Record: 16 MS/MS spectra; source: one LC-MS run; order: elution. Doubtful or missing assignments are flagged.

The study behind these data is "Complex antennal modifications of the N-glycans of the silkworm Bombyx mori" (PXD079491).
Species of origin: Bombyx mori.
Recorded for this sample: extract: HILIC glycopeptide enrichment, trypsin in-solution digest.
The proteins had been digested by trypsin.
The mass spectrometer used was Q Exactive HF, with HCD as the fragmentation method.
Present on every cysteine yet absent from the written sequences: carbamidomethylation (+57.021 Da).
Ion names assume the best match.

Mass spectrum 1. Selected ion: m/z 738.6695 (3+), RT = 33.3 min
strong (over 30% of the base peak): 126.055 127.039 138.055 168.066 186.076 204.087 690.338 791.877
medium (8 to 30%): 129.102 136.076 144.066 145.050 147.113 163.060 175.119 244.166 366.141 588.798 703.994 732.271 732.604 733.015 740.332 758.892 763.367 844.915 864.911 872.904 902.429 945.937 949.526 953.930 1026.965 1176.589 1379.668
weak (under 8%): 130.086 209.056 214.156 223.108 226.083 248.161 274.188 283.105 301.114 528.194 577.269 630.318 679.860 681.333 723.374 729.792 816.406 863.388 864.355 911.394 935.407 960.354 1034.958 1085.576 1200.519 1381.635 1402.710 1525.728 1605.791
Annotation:
y1-H2O	129.102
y1-NH3	130.086
y1	147.113
b2-NH3	209.056
b2	226.083
y2	244.166
b3	283.105
y13++	679.860
y14++	723.374
y15++	758.892
y16++	816.406
y17++	844.915
y18++	902.429
y10	1085.576
Candidate: [Gln->pyro-Glu]-QNGQDGDASATTSNQQQGAKPK
P(correct): 90%

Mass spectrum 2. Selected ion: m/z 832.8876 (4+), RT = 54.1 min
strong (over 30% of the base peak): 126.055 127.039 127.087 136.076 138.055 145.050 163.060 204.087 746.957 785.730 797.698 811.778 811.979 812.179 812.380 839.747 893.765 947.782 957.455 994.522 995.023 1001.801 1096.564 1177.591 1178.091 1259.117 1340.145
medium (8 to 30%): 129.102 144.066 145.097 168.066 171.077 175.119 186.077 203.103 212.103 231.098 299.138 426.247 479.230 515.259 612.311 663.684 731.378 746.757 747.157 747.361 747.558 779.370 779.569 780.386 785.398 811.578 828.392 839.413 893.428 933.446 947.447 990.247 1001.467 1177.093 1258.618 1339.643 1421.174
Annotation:
y1-H2O	129.102
a2	203.103
b2	231.098
y8++	479.230
precursor-H2O++++	828.392
y8	957.455
Candidate: TESTDAAATPAPEKTPTENGATETPQEETPEK
P(correct): 60%

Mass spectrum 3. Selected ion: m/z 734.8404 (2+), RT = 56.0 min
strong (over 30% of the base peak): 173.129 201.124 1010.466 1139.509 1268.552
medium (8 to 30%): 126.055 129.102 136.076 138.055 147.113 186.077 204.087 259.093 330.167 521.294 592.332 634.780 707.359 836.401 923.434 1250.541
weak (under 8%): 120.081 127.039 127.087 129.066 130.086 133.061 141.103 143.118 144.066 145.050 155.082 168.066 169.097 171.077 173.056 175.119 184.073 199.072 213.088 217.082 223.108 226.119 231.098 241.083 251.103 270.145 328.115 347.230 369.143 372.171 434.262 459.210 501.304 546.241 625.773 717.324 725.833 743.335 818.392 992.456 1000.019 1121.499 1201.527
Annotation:
y1-H2O	129.102
y1-NH3	130.086
y1	147.113
a2	173.129
internal-ES-H2O	199.072
b2	201.124
internal-ES	217.082
internal-EE-CO	231.098
internal-EE-H2O	241.083
internal-EE	259.093
b3	330.167
y3	347.230
y4	434.262
b4	459.210
y5	521.294
b5	546.241
y6	592.332
y12-H2O++	625.773
y12++	634.780
y7	707.359
precursor-H2O++	725.833
y8-H2O	818.392
y8	836.401
y9	923.434
y10-H2O	992.456
y10	1010.466
y11-H2O	1121.499
y11	1139.509
y12-H2O	1250.541
y12	1268.552
Candidate: SIEESSEDASSSIK
P(correct): 99%

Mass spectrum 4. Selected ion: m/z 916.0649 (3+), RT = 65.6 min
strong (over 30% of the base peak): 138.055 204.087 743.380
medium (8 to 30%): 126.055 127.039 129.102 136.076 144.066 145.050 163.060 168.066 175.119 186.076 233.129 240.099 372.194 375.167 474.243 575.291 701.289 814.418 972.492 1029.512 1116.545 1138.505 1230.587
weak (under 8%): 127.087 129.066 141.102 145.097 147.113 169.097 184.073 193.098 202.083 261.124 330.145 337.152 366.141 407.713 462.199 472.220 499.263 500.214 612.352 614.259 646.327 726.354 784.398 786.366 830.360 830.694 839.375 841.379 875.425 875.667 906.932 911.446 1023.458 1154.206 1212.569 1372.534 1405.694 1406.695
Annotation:
immonium Y	136.076
internal-AP-CO	141.102
internal-AP	169.097
y1	175.119
internal-NS-H2O	184.073
internal-NS	202.083
internal-PY-CO	233.129
b2	240.099
internal-PY	261.124
b3	337.152
y7++	372.194
internal-PYN	375.167
y8++	407.713
internal-PYNS	462.199
a4	472.220
y4	474.243
b4	500.214
y5	575.291
b5	614.259
y6	646.327
b6	701.289
y7-NH3	726.354
y7	743.380
y8	814.418
y18++	841.379
y10	972.492
y22++	1023.458
y11	1029.512
y12	1116.545
y13-H2O	1212.569
y13	1230.587
Candidate: [Gln->pyro-Glu]-QQPYNSGSGYGSSGYNSGGTAPATGNQR
P(correct): 99%

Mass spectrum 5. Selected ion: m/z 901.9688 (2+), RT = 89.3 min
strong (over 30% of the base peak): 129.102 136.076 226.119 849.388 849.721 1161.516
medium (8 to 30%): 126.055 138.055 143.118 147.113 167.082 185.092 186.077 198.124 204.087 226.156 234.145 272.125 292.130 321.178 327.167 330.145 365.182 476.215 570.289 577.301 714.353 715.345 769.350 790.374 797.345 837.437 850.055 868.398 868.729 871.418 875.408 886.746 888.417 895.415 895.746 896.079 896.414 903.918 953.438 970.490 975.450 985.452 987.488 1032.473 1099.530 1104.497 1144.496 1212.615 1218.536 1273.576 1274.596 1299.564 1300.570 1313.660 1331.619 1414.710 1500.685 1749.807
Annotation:
y1-H2O	129.102
immonium Y	136.076
y1	147.113
b3-H2O	272.125
y8	871.418
y9	970.490
y10	1099.530
y11	1212.615
y12	1313.660
y13	1414.710
Candidate: TSTVTTIEVTQSASSYK
P(correct): 90%

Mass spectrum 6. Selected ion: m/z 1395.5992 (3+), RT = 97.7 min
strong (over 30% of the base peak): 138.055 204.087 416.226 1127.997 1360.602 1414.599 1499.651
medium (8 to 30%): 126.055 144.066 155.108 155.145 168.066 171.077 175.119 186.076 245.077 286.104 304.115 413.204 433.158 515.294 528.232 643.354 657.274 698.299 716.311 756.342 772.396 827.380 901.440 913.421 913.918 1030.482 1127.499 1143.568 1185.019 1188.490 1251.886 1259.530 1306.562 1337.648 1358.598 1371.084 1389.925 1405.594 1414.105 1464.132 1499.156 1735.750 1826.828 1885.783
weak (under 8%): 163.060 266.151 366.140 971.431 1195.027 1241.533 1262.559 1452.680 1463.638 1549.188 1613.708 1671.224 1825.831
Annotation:
b2-H2O	171.077
y1	175.119
internal-DE	245.077
b3-H2O	286.104
b3	304.115
internal-EPSV	413.204
y4	416.226
b4	433.158
y5	515.294
internal-PSVED	528.232
y6	643.354
internal-PSVEDE	657.274
b7-H2O	698.299
b7	716.311
y7	772.396
y8	901.440
y17++	913.421
y17++ M+1	913.918
y9	1030.482
y21++	1127.499
y21++ M+1	1127.997
y10	1143.568
b11	1188.490
y23++	1241.533
b12	1259.530
y12	1337.648
b13	1358.598
precursor-NH3+++	1389.925
y26-NH3++	1405.594
y26++	1414.105
y26++ M+1	1414.599
y27++	1463.638
y27++ M+1	1464.132
y28++	1499.156
y28++ M+1	1499.651
y17	1825.831
y17 M+1	1826.828
Candidate: STDEPSVEDEVAVSEENNPSEDGSETNGHIEEEQVPSGR
P(correct): 90%

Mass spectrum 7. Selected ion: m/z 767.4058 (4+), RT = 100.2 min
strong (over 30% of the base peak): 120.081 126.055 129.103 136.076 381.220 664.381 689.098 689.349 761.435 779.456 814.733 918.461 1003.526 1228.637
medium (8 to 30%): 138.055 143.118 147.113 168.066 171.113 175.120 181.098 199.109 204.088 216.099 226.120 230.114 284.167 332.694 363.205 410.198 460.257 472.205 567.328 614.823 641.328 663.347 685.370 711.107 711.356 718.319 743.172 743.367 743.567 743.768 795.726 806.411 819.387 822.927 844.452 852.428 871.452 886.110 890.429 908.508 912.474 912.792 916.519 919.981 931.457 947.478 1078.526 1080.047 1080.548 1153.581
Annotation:
immonium F	120.081
internal-PT-CO	171.113
y1	175.120
internal-PT-H2O	181.098
internal-PT	199.109
internal-ASG	216.099
internal-PQ	226.120
y5++	284.167
y6++	332.694
internal-PPPA	363.205
y7++	381.220
internal-PPPAP	460.257
internal-PTASD	472.205
y5	567.328
b13++	614.823
b7	641.328
b14++	663.347
y6	664.381
y7	761.435
y16++	822.927
b18++	844.452
y17++	871.452
y8	908.508
y18++	919.981
b11	1003.526
b23++	1080.047
b23++ M+1	1080.548
b24++	1153.581
b13	1228.637
Candidate: KASGAPEPPPAPQPPPPAPTASDFPPPPTPR
P(correct): 90%

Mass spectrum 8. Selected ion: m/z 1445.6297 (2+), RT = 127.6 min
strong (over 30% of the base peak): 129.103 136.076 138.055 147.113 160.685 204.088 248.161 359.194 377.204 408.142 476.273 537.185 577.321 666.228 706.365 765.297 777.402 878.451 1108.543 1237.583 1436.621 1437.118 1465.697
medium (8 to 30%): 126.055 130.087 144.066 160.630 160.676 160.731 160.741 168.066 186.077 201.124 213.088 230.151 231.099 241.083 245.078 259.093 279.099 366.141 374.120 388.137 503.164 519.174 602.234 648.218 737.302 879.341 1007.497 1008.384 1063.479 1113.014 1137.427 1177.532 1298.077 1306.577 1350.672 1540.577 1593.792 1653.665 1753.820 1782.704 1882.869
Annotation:
y1-H2O	129.103
y1-NH3	130.087
immonium Y	136.076
y1	147.113
internal-TV	201.124
internal-ET-H2O	213.088
y2-H2O	230.151
internal-ET	231.099
internal-EE-H2O	241.083
internal-DE	245.078
y2	248.161
internal-EE	259.093
b2	279.099
y3-H2O	359.194
internal-DEE	374.120
y3	377.204
internal-EEE	388.137
b3	408.142
y4	476.273
internal-DEEE	503.164
b4-H2O	519.174
b4	537.185
y5	577.321
b5-H2O	648.218
b5	666.228
y6	706.365
a6	737.302
b6	765.297
y7	777.402
y8	878.451
b7	879.341
y9	1007.497
b8	1008.384
y18++	1063.479
y10	1108.543
y19++	1113.014
b9	1137.427
y20++	1177.532
y11	1237.583
y22-NH3++	1298.077
y22++	1306.577
y12	1350.672
precursor-H2O++	1436.621
precursor-NH3++	1437.118
y13	1465.697
b12	1540.577
y14	1593.792
b13	1653.665
y15	1753.820
b14	1782.704
y16	1882.869
Candidate: YDEEEVNEECKDIETETAETVETK
P(correct): 99%

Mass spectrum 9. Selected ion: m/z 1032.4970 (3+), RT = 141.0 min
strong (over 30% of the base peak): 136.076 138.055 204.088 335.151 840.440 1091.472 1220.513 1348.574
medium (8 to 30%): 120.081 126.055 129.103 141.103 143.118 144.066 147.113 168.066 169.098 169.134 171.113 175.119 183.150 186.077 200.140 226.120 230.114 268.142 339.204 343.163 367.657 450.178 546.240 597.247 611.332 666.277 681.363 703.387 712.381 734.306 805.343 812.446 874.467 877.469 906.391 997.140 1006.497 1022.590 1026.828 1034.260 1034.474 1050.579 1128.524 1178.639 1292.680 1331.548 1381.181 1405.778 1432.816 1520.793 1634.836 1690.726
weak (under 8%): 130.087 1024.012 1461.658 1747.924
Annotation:
immonium F	120.081
y1	175.119
internal-QP	226.120
internal-TQ	230.114
b2	268.142
y2	335.151
internal-QPL	339.204
internal-NID	343.163
y5++	367.657
y3	450.178
y9++	546.240
y4	597.247
b5	611.332
y11-NH3++	666.277
internal-PLQNID	681.363
b12++	703.387
b6	712.381
y5	734.306
y6	805.343
a7	812.446
b7	840.440
b15++	874.467
y7	906.391
precursor-NH3+++	1026.828
b9	1050.579
y9	1091.472
y19++	1128.524
b10	1178.639
y10	1220.513
b11	1292.680
y11-NH3	1331.548
y11	1348.574
b24++	1381.181
y12	1461.658
b13	1520.793
b14	1634.836
y14	1690.726
b15	1747.924
Candidate: [Gln->pyro-Glu]-QRPVFTQPLQNIDNIQEGQTAHFDCR
P(correct): 99%

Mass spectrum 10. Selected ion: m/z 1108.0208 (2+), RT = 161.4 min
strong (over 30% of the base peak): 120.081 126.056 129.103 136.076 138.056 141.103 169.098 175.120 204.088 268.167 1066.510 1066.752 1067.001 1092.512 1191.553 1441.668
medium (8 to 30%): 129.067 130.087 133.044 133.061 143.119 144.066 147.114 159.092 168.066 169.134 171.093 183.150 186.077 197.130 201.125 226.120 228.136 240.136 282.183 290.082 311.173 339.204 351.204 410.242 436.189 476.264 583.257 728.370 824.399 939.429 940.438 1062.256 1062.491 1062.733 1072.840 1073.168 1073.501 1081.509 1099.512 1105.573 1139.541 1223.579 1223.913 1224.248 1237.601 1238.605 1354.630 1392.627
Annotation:
immonium F	120.081
y1-H2O	129.103
y1-NH3	130.087
immonium C(cam)	133.044
y1	147.114
b2	228.136
y3	436.189
y4	583.257
y6	824.399
y7	939.429
y7 M+1	940.438
precursor-NH3++	1099.512
y9	1139.541
y11	1354.630
y12	1441.668
Candidate: LNENGFVSSQTVDQLFCEK
P(correct): 99%

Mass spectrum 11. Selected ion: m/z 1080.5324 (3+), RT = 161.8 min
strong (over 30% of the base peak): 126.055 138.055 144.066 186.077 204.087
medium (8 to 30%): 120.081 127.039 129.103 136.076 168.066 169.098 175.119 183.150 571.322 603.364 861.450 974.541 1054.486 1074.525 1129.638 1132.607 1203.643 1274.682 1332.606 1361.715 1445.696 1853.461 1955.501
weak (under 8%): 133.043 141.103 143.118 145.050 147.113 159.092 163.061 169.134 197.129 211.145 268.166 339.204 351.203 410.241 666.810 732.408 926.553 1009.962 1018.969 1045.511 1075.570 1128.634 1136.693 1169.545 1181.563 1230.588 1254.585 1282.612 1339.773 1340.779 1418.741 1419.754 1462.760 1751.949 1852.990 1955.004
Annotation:
immonium F	120.081
immonium C(cam)	133.043
immonium Y	136.076
y1	175.119
a2	183.150
b2	211.145
y5	603.364
b12++	666.810
y6	732.408
y7	861.450
y8	974.541
b19-H2O++	1009.962
b19++	1018.969
b20++	1054.486
precursor-H2O+++	1074.525
y10	1132.607
b11	1169.545
b23-NH3++	1181.563
y11	1203.643
b24++	1254.585
y12	1274.682
b12	1332.606
y13	1361.715
b13	1445.696
y14	1462.760
Candidate: IPSIAERDDGDYICTATSAAGTIEEPFAIR
P(correct): 98%

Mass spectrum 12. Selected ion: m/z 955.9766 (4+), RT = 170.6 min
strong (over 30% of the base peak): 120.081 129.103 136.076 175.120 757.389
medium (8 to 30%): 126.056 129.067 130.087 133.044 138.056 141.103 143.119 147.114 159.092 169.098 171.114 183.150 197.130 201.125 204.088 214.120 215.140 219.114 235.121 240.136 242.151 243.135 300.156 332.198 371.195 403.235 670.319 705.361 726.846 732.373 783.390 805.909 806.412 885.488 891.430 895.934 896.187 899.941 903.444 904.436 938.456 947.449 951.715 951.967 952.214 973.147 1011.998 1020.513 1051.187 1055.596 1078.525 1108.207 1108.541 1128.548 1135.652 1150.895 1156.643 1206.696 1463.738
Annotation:
immonium F	120.081
b2	129.067
immonium C(cam)	133.044
internal-GI-CO	143.119
immonium W	159.092
internal-GI	171.114
y1	175.120
internal-IT-H2O	197.130
internal-IT	215.140
internal-PH	235.121
b3	242.151
internal-IE	243.135
internal-GIE	300.156
b4	371.195
y3	403.235
b8	670.319
b14++	726.846
y12++	732.373
y6	757.389
b15++	783.390
y13++	805.909
y13++ M+1	806.412
y7	885.488
b17++	891.430
y15++	899.941
b10	904.436
precursor-NH3++++	951.715
precursor-NH3++++ M+1	951.967
precursor-NH3++++ M+2	952.214
y24+++	973.147
b19++	1011.998
y17++	1020.513
y26+++	1051.187
y9	1055.596
y28+++	1108.207
y28+++ M+1	1108.541
y19++	1128.548
y30+++	1150.895
y10	1156.643
y12	1463.738
Candidate: AGIEGAGNPHPWQHITDQIGMFCFTGLKPEQVER
P(correct): 99%

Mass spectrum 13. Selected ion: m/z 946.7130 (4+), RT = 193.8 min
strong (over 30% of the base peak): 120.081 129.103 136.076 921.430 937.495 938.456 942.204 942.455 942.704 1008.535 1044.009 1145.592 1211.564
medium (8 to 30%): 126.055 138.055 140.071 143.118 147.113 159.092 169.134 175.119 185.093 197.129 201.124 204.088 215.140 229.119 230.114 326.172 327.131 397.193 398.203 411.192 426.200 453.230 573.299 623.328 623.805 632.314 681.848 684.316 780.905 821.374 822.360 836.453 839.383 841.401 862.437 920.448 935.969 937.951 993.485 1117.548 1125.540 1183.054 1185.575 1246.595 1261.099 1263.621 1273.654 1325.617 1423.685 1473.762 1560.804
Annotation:
immonium F	120.081
immonium Y	136.076
internal-VP-CO	169.134
y1	175.119
internal-VP	197.129
internal-SL	201.124
internal-VE	229.119
b2	230.114
internal-PVE	326.172
b3-NH3	327.131
b7-H2O++	411.192
b4-NH3	426.200
y3	453.230
y10++	573.299
b11-NH3++	623.805
b11++	632.314
b12++	681.848
b6-H2O	684.316
y14++	780.905
b7-H2O	821.374
b7-NH3	822.360
y7	836.453
b7	839.383
y15++	862.437
b8-H2O	920.448
b8-NH3	921.430
y16++	935.969
y8	937.495
b8	938.456
precursor-H2O++++	942.204
precursor-NH3++++	942.455
precursor-NH3++++ M+1	942.704
y17++	993.485
y9	1008.535
y18++	1044.009
b10-NH3	1117.548
y19++	1125.540
y10	1145.592
y20++	1183.054
y31+++	1185.575
y21++	1211.564
b11-NH3	1246.595
y22++	1261.099
b11	1263.621
y11	1273.654
y23++	1325.617
y25++	1423.685
y13	1473.762
y14	1560.804
Candidate: QTNVQMHVPVEVGDYTDFYSSLQHATNVGIMFR
P(correct): 99%

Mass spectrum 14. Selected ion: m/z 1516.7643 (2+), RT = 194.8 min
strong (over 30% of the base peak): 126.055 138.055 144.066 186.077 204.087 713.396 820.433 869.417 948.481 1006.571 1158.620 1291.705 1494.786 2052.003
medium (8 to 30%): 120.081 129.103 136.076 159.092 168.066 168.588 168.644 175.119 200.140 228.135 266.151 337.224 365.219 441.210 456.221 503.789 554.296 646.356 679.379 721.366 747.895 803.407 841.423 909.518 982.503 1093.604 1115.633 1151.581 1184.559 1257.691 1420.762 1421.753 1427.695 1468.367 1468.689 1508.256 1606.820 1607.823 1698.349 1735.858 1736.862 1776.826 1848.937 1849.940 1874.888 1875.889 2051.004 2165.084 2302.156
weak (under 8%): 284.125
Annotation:
immonium F	120.081
immonium Y	136.076
y1	175.119
internal-PLPG	365.219
y5	679.379
a8	841.423
b8	869.417
y8	948.481
b9	982.503
y10	1158.620
b11	1184.559
y11	1257.691
y12	1420.762
y12 M+1	1421.753
y14	1606.820
y14 M+1	1607.823
y15	1735.858
y15 M+1	1736.862
y16	1848.937
y16 M+1	1849.940
b17	1874.888
b17 M+1	1875.889
y18	2051.004
y18 M+1	2052.003
Candidate: GGEDIFLHISDIEGEYVPLPGDEVIYR
P(correct): 90%

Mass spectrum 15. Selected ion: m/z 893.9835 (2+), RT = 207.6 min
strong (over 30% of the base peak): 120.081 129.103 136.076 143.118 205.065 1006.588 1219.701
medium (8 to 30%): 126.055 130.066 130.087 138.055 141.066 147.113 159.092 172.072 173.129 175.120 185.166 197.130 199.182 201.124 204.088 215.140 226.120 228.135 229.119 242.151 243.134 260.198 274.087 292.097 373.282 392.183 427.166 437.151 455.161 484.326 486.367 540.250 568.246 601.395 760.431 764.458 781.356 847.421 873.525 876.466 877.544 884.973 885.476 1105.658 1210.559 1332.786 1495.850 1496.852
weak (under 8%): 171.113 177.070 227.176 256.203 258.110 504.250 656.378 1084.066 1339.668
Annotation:
y1-H2O	129.103
y1-NH3	130.087
immonium Y	136.076
b2-CH4SO	141.066
y1	147.113
a2	177.070
internal-LI-CO	199.182
internal-VE-CO	201.124
b2	205.065
internal-EL-CO	215.140
internal-LI	227.176
internal-LN	228.135
internal-VE	229.119
internal-EL	243.134
y2	260.198
b3-H2O	274.087
b3	292.097
y3	373.282
internal-LYD	392.183
a4	427.166
b4-H2O	437.151
b4	455.161
y4	486.367
b5-CH4SO	504.250
a5	540.250
b5	568.246
y5	601.395
y6	764.458
b7	781.356
y7	877.544
precursor-H2O++	884.973
precursor-H2O++ M+1	885.476
y8	1006.588
y9	1105.658
y10	1219.701
y11	1332.786
y12	1495.850
y12 M+1	1496.852
Candidate: M[Oxidation]GSYLNVELYDLILK
P(correct): 99%

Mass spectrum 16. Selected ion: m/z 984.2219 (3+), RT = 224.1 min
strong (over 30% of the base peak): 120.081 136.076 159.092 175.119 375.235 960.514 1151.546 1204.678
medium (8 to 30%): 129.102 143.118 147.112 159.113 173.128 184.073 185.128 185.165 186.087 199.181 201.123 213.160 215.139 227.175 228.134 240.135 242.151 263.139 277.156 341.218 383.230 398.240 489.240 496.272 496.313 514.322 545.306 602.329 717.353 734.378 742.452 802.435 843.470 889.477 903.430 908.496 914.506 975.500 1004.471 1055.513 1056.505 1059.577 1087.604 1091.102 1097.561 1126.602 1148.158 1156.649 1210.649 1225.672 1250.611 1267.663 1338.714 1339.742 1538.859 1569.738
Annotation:
immonium F	120.081
immonium Y	136.076
y1	175.119
a2	199.181
b2	227.175
internal-PAA	240.135
internal-ILN	341.218
b4-H2O	383.230
y4	489.240
b5-H2O	496.313
b5	514.322
y5	602.329
y7	802.435
y8	889.477
y9	960.514
y10	1059.577
y20-NH3++	1091.102
y21-NH3++	1126.602
y23-NH3++	1210.649
Candidate: LLSSIPAALYLIGSFTMLVASSILNEAR
P(correct): 90%